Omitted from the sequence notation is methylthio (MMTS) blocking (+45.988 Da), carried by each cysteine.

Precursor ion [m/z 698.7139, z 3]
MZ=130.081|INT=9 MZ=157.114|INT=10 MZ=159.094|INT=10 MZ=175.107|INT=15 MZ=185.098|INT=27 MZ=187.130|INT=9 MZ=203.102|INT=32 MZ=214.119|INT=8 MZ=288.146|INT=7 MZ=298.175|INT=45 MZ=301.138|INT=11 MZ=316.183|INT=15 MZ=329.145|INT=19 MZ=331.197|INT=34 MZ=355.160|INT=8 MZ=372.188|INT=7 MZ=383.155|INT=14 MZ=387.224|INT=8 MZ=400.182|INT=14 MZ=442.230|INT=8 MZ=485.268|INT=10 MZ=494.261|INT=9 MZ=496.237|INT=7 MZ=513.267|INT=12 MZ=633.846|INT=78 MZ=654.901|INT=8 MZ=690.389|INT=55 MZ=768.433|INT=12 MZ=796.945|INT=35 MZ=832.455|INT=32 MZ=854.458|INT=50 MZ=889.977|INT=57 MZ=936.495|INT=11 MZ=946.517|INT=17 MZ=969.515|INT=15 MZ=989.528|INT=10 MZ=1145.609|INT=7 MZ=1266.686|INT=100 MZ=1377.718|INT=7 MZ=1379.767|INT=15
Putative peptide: TTIADGGVLPSIHPQLYPSK
Match confidence: secure
Mods: none
Share of listed intensity explained: 76%
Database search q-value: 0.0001
Neutral mass: 2093.120 Da
Stretches of unproven order: G7-V8, P10-I12, P14-L16, P18-K20
Fragment assignments: 175.107 is a2; 203.102 is b2; 214.119 is int. GGV; 298.175 is b3-H2O; 316.183 is b3; 329.145 is int. DGGV; 331.197 is y3; 387.224 is b4; 494.261 is y4; 633.846 is y11^2+; 690.389 is y12^2+; 768.433 is y14^2+; 796.945 is y15^2+; 832.455 is y7; 854.458 is y16^2+; 889.977 is y17^2+; 946.517 is y18^2+; 969.515 is y8; 1266.686 is y11; 1379.767 is y12

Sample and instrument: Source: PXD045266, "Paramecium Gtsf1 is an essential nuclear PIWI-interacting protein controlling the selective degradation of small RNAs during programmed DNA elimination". Biological source: Paramecium triaurelia. Sample details: strain: 51; material: whole cells; time: about 1.5 h before onset of autogamy; extract: anti-FLAG immunoprecipitation. The digest was prepared with trypsin. The experiment used LTQ Orbitrap Elite as its mass spectrometer.